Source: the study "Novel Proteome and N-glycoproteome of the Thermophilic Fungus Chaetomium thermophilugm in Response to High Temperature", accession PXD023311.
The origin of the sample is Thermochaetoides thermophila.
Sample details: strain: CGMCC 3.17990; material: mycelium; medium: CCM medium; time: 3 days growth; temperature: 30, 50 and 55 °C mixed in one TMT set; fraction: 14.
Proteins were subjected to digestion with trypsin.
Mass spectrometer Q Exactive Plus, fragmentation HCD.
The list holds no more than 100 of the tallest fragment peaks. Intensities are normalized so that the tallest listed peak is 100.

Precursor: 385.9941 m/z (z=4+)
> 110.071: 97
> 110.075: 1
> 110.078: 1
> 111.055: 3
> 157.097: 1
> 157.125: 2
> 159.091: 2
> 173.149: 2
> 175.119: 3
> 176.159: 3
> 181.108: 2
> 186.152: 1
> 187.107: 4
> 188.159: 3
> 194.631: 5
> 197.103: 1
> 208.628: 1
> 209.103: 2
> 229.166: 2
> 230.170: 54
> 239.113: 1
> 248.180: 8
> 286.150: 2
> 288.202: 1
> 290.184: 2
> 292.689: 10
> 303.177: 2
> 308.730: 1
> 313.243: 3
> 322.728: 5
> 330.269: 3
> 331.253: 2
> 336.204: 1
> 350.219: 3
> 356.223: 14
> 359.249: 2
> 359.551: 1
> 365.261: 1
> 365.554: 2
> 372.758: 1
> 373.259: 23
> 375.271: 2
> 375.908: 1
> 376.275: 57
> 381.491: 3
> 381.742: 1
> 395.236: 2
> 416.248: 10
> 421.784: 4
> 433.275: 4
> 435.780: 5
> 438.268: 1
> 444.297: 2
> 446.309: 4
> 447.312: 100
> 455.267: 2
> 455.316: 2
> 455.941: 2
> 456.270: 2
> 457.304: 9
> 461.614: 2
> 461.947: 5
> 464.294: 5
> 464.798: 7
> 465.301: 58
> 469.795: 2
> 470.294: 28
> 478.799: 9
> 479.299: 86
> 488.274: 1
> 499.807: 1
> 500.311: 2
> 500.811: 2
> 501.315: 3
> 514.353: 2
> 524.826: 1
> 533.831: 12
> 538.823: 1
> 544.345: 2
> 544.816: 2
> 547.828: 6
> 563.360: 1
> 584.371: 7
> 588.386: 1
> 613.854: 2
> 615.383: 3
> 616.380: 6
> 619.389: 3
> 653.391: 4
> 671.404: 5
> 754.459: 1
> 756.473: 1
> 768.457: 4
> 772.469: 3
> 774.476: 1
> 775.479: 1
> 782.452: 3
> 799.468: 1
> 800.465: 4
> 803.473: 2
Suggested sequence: [TMT6plex]-WK[TMT6plex]PSHAK[TMT6plex]
Assignment confidence: near certain
Competing matches: none
Mods: a TMT 6/10/11-plex tag on the N-terminus, a TMT 6/10/11-plex tag on K2 and a TMT 6/10/11-plex tag on K7
Monoisotopic mass: 1539.9494 Da
Precursor mass error: -1.4 ppm
Intensity explained: 63%
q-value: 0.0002
Protein: Calnexin-like protein (CTHT_0053590, G0SBH4)
Location: 74-80
Neutral mass: 1539.947 Da
Labelled peaks:
- immonium H, 110.071
- immonium W, 159.091
- internal-HA-CO, 181.108
- internal-HA, 209.103
- tag ion, 230.170
- y3++, 292.689
- y4++, 336.204
- y1-NH3+, 359.249
- b5+++, 365.554
- y6+++, 375.908
- y1+, 376.275
- precursor-H2O++++, 381.491
- precursor-H2O++++ M+1, 381.742
- b1+, 416.248
- b3++, 435.780
- y2+, 447.312
- internal-K[TMT6plex]P, 455.316
- b4-H2O++, 470.294
- b4++, 479.299
- b5-H2O++, 538.823
- b5++, 547.828
- y6++, 563.360
- y3+, 584.371
- y4-H2O+, 653.391
- y4+, 671.404
- b2-NH3+, 756.473
- y5+, 768.457